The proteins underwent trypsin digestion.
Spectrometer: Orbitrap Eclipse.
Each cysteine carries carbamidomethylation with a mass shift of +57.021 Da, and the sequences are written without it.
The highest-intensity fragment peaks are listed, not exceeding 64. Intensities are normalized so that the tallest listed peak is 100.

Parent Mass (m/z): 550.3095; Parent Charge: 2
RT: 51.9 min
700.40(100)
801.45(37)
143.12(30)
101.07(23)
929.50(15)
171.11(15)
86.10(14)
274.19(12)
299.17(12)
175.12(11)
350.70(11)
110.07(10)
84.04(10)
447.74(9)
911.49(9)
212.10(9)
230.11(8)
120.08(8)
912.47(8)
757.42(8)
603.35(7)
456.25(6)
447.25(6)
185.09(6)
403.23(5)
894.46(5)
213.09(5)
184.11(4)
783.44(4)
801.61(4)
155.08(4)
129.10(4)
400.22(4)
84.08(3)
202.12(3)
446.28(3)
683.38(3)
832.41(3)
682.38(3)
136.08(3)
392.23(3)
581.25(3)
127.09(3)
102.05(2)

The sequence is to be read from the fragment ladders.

Taking the precursor at m/z 550.3095 with its charge of 2+, we get a neutral mass of 1098.604 Da.

y-ion series, C-terminus onward, starting at 19.018 (water plus a proton):
y1 175.12: +156.10 = R
y2 274.19: +99.07 = V
y3 403.23: +129.04 = E
y5 603.35: +200.12 = possibly L/I + S, or T + V
y6 700.40: +97.05 = P
y7 801.45: +101.05 = T
y8 929.50: +128.05 = Q
Subtract the last y ion from the whole peptide (MH+): 170.11 = possibly A + V, or G + L/I

b fragments, read from the N-terminus, starting with one proton (1.007):
b2 171.11: +170.10 = possibly A + V, or G + L/I
b3 299.17: +128.06 = Q
b4 400.22: +101.05 = T

That gives [170.10 Da]QTP[200.12 Da]EVR; these steps do not settle the rest.

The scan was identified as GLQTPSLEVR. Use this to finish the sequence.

GL weighs 170.106, for the gap of 170.10.
SL weighs 200.116, for the gap of 200.12.
Total: 1098.603 Da calculated, 1098.604 Da from the precursor.

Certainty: 99%
Interpreted peaks:
m/z 84.04: E-18 immonium
m/z 86.10: L/I immonium
m/z 101.07: Q immonium
m/z 102.05: E immonium
m/z 143.12: a(2)
m/z 171.11: b(2)
m/z 175.12: y(1)
m/z 185.09: internal-PS
m/z 202.12: internal-QT-28
m/z 212.10: internal-QT-18
m/z 230.11: internal-QT
m/z 274.19: y(2)
m/z 299.17: b(3)
m/z 350.70: y(6)^2
m/z 392.23: y(7)-18^2
m/z 400.22: b(4)
m/z 403.23: y(3)
m/z 456.25: y(8)-18^2
m/z 603.35: y(5)
m/z 682.38: y(6)-18
m/z 683.38: y(6)-17
m/z 700.40: y(6)
m/z 783.44: y(7)-18
m/z 801.45: y(7)
m/z 911.49: y(8)-18
m/z 912.47: y(8)-17
m/z 929.50: y(8)